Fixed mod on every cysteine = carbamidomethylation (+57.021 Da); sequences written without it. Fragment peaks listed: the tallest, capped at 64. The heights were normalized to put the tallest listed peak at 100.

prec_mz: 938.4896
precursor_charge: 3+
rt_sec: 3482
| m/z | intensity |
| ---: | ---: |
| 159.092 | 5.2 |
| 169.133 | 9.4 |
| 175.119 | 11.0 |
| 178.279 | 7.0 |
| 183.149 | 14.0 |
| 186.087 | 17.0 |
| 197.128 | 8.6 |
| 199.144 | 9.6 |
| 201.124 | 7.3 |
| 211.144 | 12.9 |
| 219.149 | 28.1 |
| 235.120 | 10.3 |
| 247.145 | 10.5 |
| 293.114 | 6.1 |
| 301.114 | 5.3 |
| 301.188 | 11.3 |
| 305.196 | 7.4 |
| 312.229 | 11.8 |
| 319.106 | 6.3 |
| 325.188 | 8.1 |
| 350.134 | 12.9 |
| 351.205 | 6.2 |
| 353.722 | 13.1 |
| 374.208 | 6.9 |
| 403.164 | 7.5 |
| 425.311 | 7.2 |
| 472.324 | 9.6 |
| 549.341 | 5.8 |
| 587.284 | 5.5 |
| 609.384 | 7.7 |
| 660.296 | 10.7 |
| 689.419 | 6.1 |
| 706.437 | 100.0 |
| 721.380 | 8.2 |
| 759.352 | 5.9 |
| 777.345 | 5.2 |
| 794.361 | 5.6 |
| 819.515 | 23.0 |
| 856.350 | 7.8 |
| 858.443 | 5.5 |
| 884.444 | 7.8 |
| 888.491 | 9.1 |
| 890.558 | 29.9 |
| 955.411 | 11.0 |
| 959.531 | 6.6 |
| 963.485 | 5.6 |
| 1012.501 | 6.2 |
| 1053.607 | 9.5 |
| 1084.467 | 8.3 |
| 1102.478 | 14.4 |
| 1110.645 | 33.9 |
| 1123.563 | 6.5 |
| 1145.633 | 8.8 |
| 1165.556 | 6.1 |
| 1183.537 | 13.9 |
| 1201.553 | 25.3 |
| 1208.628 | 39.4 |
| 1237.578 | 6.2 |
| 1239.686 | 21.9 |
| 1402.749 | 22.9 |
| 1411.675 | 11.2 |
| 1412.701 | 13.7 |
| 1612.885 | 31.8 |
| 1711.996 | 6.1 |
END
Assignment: VFDSGDGVSHTVPIYEGYALPHAILR (confidence 0.45) / VFDSGDGVSHTVPIYEGYALPHAIIR (confidence 0.45)
Measured neutral mass: 2812.447 Da
Explained peaks, assuming the first: {"169.133": "int VP-CO", "175.119": "y1", "183.149": "int PI-CO", "197.128": "int VP", "201.124": "int TV", "211.144": "int PI", "219.149": "a2", "235.120": "int PH", "247.145": "b2", "293.114": "int YE", "305.196": "y5++", "350.134": "int FDS", "353.722": "y6++", "374.208": "int PIY", "472.324": "y4", "609.384": "y5", "706.437": "y6", "777.345": "b8", "819.515": "y7", "890.558": "y8", "1084.467": "b11-H2O", "1102.478": "b11", "1110.645": "y10", "1183.537": "b12-H2O", "1201.553": "b12", "1239.686": "y11", "1402.749": "y12", "1411.675": "b14", "1612.885": "y14"}

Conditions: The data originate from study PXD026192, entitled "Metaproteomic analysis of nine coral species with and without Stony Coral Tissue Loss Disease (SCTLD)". Conditions of this sample: organism: Dichocoenia stokesii; material: coral nubbin (tissue with skeleton). Protease for the digest: trypsin. Which instrument? Orbitrap Fusion Lumos.